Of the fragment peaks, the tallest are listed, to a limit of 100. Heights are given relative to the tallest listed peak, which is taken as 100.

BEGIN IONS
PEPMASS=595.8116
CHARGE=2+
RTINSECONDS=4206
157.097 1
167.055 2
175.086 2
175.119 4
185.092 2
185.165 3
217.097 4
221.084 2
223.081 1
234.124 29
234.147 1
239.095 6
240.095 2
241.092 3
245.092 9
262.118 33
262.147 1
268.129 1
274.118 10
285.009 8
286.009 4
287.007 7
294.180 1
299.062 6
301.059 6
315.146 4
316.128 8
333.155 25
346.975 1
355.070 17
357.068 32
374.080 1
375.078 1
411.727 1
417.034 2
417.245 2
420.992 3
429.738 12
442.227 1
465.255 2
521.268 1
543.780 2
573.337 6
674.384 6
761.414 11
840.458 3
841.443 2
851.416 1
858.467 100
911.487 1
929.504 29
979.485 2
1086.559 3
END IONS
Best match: NFAPSTGVIER (99%)
Modifications: none
Chemical formula: C52H83N15O17
Theoretical neutral mass: 1189.6091 Da
Error: -0.4 ppm
Intensity explained: 68%
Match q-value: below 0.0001
Observed mass: 1189.609 Da
Order taken from the database: N1-F2, G7-V8, I9-E10
Peak assignments: 157.10 = GV internal, 175.12 = y1, 185.09 = PS internal, 234.12 = a2, 245.09 = b2-NH3, 262.12 = b2, 315.15 = b3-H2O, 316.13 = b3-NH3, 333.16 = b3, 417.25 = y3, 429.74 = y8 2+, 442.23 = PSTGV internal, 465.26 = y9 2+, 573.34 = y5, 674.38 = y6, 761.41 = y7, 840.46 = y8-H2O, 841.44 = y8-NH3, 858.47 = y8, 911.49 = y9-H2O, 929.50 = y9

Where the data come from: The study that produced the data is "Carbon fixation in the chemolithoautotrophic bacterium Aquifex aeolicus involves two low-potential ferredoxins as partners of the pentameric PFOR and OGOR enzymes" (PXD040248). Species sampled: Aquifex aeolicus. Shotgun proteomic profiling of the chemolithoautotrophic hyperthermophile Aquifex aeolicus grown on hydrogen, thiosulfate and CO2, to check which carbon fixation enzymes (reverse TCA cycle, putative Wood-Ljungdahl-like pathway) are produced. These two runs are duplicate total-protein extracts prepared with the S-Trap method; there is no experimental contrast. Sample conditions: strain: VF5; material: cells; medium: SME mineral medium with H2/CO2 and thiosulfate; time: late exponential phase; extract: soluble fraction. The proteins had been digested by trypsin. The spectra come from Q Exactive, and fragmentation was by HCD.